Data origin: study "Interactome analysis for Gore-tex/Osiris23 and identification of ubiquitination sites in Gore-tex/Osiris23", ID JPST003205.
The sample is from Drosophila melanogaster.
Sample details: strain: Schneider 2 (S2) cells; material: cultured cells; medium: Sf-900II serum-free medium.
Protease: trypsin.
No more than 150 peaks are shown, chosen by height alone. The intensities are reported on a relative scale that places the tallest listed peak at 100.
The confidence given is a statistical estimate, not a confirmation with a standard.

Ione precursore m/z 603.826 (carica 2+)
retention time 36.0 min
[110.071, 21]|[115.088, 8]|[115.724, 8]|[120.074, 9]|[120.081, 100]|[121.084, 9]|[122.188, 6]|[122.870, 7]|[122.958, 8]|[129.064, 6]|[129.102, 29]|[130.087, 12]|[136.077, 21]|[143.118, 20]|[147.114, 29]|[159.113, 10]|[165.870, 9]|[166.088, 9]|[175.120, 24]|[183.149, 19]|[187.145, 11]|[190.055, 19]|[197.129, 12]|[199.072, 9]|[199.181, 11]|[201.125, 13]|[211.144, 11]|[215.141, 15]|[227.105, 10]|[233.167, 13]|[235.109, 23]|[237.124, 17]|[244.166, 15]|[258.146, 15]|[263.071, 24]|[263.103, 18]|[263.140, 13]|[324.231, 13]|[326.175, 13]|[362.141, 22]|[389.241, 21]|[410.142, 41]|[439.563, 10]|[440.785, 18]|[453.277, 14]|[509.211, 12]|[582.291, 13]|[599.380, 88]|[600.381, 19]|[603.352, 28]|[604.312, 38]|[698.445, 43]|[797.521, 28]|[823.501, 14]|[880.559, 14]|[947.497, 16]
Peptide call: FDM[Oxidation]VVPILEK 0.99
Mods: oxidation on M3 | Formula: C56H91N11O16S | Matched intensity: 56% | Bonds covered: 6 of 9 | Precursor neutral mass: 1205.637 Da | Stretches of unproven order: F1-D2, P6-I7, L8-E9
Assignments: immonium F (120.081), immonium F isotope (121.084), y(1)-H2O (129.102), y(1)-NH3 (130.087), y(1) (147.114), int(PI-CO) (183.149), int(VP) (197.129), int(PI) (211.144), a(2) (235.109), y(2)-H2O (258.146), int(DM[Oxidation]) (263.071), b(2) (263.103), int(PIL) (324.231), int(DM[Oxidation]V) (362.141), y(3) (389.241), b(3) (410.142), b(4) (509.211), y(5) (599.380), y(5) isotope (600.381), y(6) (698.445), y(7) (797.521), y(8)-CH4SO (880.559)